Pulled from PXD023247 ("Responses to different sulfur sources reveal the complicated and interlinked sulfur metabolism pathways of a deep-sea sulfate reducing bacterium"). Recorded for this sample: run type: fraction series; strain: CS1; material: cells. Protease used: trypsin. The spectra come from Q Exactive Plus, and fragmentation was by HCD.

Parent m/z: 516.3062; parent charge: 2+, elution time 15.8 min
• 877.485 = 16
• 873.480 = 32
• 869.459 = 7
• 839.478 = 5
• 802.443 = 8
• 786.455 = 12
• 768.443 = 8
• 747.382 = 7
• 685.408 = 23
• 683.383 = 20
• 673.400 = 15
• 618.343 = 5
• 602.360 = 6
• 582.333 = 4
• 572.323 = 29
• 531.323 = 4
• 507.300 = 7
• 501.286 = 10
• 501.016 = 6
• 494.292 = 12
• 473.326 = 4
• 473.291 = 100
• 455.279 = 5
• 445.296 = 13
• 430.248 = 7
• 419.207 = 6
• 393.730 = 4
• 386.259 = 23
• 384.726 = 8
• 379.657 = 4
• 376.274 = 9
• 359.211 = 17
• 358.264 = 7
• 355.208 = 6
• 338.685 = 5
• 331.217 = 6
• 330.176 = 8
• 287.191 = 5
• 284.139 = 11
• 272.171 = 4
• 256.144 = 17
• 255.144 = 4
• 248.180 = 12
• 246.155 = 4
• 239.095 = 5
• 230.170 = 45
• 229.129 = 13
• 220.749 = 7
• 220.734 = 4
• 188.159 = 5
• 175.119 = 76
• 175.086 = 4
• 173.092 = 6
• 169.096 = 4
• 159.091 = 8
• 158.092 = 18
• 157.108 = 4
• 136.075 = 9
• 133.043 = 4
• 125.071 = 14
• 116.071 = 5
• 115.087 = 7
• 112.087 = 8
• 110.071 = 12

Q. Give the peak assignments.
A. y1+ at 175.119 | y2+ at 246.155 | y5+ at 531.323 | y6+ at 602.360 | y7+ at 673.400 | b1+ at 359.211 | b2+ at 430.248 | b3+ at 501.286 | b4+ at 572.323 | b5+ at 685.408 | b6+ at 786.455 | y1-H2O+ at 157.108 | y1-NH3+ at 158.092 | y2-NH3+ at 229.129 | y3-NH3+ at 330.176 | b6-H2O+ at 768.443 | b7-H2O+ at 839.478 | a1+ at 331.217 | a3+ at 473.291 | p-H2O++ at 507.300 | internal TA at 173.092 | immonium R-NH3 at 112.087 | whole tag at 230.170

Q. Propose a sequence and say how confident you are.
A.
  (tmt)-EAAALTAR (confidence 99%)

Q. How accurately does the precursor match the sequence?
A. The error is +0.4 ppm relative to the theoretical m/z of 516.3060.

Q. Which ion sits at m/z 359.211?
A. The signal at m/z 359.211 is annotated b1+: the first residue (E), charge 1+.

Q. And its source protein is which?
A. DUF814 domain-containing protein (DQK91_19960, A0A6P1ZAX1), residues 285 to 292.